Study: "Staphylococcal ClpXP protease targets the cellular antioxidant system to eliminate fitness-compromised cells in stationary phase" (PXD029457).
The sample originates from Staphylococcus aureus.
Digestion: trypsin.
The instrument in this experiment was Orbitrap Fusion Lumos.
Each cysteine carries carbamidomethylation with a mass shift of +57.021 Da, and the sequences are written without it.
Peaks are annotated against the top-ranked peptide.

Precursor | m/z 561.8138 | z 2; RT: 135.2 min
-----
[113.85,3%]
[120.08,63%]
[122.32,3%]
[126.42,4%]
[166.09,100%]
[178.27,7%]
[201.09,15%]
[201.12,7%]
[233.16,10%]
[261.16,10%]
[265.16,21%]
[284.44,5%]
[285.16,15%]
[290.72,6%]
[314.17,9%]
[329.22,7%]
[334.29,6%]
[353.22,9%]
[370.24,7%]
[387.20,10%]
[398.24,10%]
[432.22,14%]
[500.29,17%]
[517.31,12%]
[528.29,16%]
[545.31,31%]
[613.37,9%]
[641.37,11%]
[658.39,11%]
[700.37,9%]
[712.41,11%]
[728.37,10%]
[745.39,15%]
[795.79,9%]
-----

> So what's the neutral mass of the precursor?
Computed: 1121.613 Da. Method: (m/z − 1.00728) × 2.

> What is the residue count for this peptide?
It has 10 residues.

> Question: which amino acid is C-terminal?
Phenylalanine (F).

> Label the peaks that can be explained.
[(166.09, "y1 +F"), (265.16, "y2 +V"), (261.16, "b2 +FL"), (432.22, "b4 +GN"), (545.31, "b5 +I"), (658.39, "b6 +I"), (528.29, "b5-NH3"), (641.37, "b6-NH3"), (712.41, "b7-NH3"), (233.16, "a2"), (517.31, "a5"), (201.09, "int. AE"), (285.16, "int. LGN"), (314.17, "int. IAE"), (398.24, "int. LGNI"), (120.08, "immonium F")]

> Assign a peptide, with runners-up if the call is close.
FLGNIIAEVF
Confidence: 0.99